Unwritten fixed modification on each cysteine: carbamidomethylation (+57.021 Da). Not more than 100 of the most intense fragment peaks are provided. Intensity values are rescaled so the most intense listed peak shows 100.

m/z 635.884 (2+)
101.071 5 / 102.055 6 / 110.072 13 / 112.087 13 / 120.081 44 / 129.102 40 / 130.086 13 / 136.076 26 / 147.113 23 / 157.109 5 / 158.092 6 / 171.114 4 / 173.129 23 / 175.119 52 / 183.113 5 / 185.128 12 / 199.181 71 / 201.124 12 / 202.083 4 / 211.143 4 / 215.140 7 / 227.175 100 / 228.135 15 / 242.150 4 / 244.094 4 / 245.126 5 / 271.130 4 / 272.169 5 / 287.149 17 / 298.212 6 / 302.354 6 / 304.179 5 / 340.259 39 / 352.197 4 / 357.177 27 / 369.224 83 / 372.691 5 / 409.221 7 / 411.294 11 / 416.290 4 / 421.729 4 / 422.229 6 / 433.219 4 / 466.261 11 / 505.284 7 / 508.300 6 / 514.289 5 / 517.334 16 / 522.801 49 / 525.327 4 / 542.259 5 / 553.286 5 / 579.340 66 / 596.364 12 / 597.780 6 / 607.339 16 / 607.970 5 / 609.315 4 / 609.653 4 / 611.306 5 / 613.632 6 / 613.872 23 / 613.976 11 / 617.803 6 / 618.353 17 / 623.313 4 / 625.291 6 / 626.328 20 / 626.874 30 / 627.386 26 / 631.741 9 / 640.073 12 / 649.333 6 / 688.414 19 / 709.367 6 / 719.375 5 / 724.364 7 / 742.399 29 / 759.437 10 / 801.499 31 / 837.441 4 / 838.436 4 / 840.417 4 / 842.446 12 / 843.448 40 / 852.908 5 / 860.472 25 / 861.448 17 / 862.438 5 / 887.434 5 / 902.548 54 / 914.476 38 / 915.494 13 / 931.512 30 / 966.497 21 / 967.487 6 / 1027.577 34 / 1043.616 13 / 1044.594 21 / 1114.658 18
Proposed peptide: LLLATYARPPR
Confidence in the match: almost certain
Mods: none | Calculated mass: 1269.7557 Da | Share of listed intensity explained: 56% | Backbone bonds with an ion: 10 of 10 | From protein: Epithelial discoidin domain-containing receptor 1 (DDR1, Q08345) | Position in protein: 515-525 | Neutral mass: 1269.753 Da | Order not shown by the fragments: none
Peaks accounted for: b2 at 227.175, y3 at 369.224, a2 at 199.181, y10++ at 579.340, b8 at 902.548, y1 at 175.119, y9++ at 522.801, y7-NH3 at 843.448, b3 at 340.259, y8-NH3 at 914.476, y9-NH3 at 1027.577, precursor-H2O++ at 626.874, y8 at 931.512, y6-NH3 at 742.399, Y immonium at 136.076, y7 at 860.472, y9 at 1044.594, R-NH3 immonium at 112.087, y5 at 596.364, internal LA at 185.128, b4 at 411.294, y8++ at 466.261, y6 at 759.437, y7-NH3++ at 422.229, y4-NH3 at 508.300, y1-NH3 at 158.092, internal LLA at 298.212, y9-NH3++ at 514.289, y2 at 272.169, y1-H2O at 157.109, y7-H2O++ at 421.729, y4 at 525.327, y3-NH3 at 352.197

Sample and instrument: Organism of origin: Homo sapiens. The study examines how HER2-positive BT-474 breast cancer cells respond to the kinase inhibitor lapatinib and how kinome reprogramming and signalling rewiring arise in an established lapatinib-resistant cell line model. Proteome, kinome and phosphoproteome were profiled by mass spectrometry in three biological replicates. Sample conditions: material: cultured breast cancer cells. Proteolytic enzyme: trypsin. Ion dissociation was performed by HCD.